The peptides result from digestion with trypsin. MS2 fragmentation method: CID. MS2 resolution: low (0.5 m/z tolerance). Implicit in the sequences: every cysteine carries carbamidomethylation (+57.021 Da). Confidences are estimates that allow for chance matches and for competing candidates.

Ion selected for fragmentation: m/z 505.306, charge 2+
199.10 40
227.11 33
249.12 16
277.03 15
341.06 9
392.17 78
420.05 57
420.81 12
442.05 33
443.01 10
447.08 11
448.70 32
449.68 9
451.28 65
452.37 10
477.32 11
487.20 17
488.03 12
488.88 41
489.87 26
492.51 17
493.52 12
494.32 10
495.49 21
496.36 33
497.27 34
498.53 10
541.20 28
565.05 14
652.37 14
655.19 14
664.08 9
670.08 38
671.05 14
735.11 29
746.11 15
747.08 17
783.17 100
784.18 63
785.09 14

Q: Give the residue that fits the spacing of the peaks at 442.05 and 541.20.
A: The gap comes to 99.15. The residue that fits is valine (V), residue mass 99.07.

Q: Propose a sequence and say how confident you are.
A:
1. LLLEVTGHK | 0.99

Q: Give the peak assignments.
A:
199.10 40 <a2>
227.11 33 <b2>
249.12 16 <unknown>
277.03 15 <unknown>
341.06 9 <y3>
392.17 78 <y7 2+>
420.05 57 <unknown>
420.81 12 <unknown>
442.05 33 <y4>
443.01 10 <y4 isotope>
447.08 11 <unknown>
448.70 32 <y8 2+>
449.68 9 <unknown>
451.28 65 <unknown>
452.37 10 <unknown>
477.32 11 <unknown>
487.20 17 <unknown>
488.03 12 <unknown>
488.88 41 <unknown>
489.87 26 <unknown>
492.51 17 <unknown>
493.52 12 <unknown>
494.32 10 <unknown>
495.49 21 <unknown>
496.36 33 <precursor-H2O 2+>
497.27 34 <unknown>
498.53 10 <unknown>
541.20 28 <y5>
565.05 14 <unknown>
652.37 14 <unknown>
655.19 14 <unknown>
664.08 9 <unknown>
670.08 38 <y6>
671.05 14 <y6 isotope>
735.11 29 <unknown>
746.11 15 <unknown>
747.08 17 <unknown>
783.17 100 <y7>
784.18 63 <y7 isotope>
785.09 14 <unknown>

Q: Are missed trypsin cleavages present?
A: Missed sites: 0.

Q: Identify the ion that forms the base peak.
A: m/z 783.17 represents y7, namely the last 7 residues (LEVTGHK), charge 1+.

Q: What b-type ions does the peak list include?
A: b2.

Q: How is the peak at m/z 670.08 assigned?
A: The signal at m/z 670.08 corresponds to y6, namely the last 6 residues (EVTGHK), charge 1+.